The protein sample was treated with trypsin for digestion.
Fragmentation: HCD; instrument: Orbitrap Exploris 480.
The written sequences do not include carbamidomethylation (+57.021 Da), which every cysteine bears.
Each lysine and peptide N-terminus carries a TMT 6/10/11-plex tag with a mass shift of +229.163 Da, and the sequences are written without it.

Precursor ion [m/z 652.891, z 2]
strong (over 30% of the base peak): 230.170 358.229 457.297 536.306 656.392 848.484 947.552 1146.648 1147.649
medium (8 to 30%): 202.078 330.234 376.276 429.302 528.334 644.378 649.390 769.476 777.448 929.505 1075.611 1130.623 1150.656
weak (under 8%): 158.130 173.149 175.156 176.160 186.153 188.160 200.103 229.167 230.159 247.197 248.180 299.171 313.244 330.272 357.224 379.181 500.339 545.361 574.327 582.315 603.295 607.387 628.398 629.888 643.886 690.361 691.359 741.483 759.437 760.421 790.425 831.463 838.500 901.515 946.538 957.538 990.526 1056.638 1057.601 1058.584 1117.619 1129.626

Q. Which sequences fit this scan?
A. QVAQLCK - 0.99

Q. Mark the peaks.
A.
230.170,cleaved tag
358.229,b1
848.484,y5
947.552,y6
457.297,b2
656.392,b4
536.306,y2
649.390,y3
528.334,b3
644.378,precursor-NH3 2+
777.448,y4
330.234,a1
376.276,y1
769.476,b5
429.302,a2
929.505,b6
628.398,a4
760.421,y4-NH3
741.483,a5
901.515,a6
500.339,a3
299.171,int(VAQ)
643.886,precursor-H2O 2+
759.437,y4-H2O
200.103,int(AQ)
831.463,y5-NH3

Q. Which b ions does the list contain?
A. b1, b2, b3, b4, b5 and b6.

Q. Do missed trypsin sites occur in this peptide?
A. None present.

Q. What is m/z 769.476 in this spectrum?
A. The peak at m/z 769.476 comes from b5, that is, the first 5 residues (QVAQL), charge 1+.

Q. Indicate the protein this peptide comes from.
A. cysteine desulfurase (EU348_16790, A0A411DQU7, Chryseobacterium indologenes), residues 162 to 168.